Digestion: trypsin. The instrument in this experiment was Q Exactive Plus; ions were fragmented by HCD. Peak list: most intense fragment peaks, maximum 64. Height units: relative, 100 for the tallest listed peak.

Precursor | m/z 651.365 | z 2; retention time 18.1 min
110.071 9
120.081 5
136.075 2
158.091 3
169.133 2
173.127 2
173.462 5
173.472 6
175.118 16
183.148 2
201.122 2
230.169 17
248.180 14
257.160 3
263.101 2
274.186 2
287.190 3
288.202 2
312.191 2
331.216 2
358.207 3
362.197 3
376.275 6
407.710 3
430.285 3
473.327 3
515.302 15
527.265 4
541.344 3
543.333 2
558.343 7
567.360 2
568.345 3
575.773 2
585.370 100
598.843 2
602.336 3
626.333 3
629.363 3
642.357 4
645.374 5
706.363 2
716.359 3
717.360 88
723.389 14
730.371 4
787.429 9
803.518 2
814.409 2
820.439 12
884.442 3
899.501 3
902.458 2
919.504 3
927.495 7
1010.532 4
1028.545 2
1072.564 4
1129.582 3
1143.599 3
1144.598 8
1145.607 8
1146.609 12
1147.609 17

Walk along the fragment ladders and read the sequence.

Precursor at m/z 651.365 and 2+, hence neutral mass 1300.715 Da.

y-ion series, C-terminus onward, starting at 19.018 (water plus a proton):
y1 175.118: +156.100 = R
y2 274.186: +99.068 = V
y(n) 585.370: +311.184 = a gap, not read here
y(n) 787.429: +202.059 = a gap that may be A + M, or D + S (this step gives no order)
y(n) 902.458: +115.029 = D
Last y -> MH+ (whole peptide): 399.26 = a gap that may be A + V, or G + L/I, after taking off the terminal +229.16 (this step gives no order)

b series, read from the N-terminus, starting from a proton (1.007):
b1 287.190: +286.183 = G with the terminal +229.16
b3 515.302: +228.112 = a gap that may be D + L/I, or E + V, or M + P (this step gives no order)
b4 602.336: +87.034 = S
b5 717.360: +115.024 = D
b6 814.409: +97.049 = P
b7 927.495: +113.086 = L/I
b8 1028.545: +101.050 = T
Last b -> MH+ - H2O (whole peptide): 255.17 = a gap that may be R + V (this step gives no order)

Between the cleavages of b 287.190 and y 902.458, by the precursor mass: 113.08 = L/I

The sequence assigned to this spectrum is [+229.1629]-GLDSDPITVR, and its computed mass is 1300.719 Da. The mass differences alone cannot distinguish L from I.

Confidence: almost certain
Assignments: y5 = 585.370; b5 = 717.360; intact tag = 230.169; y1 = 175.118; b3 = 515.302; y7 = 787.429; b7 = 927.495; precursor-H2O++ = 642.357; b8-H2O = 1010.532; b1 = 287.190; y3-NH3 = 358.207; y1-NH3 = 158.091; y5-NH3 = 568.345; b4 = 602.336; y2-NH3 = 257.160; a7 = 899.501; y8-H2O = 884.442; internal TV = 201.122; b8 = 1028.545; y2 = 274.186; y5-H2O = 567.360; b6 = 814.409; internal TV-CO = 173.127; y8 = 902.458; internal PIT = 312.191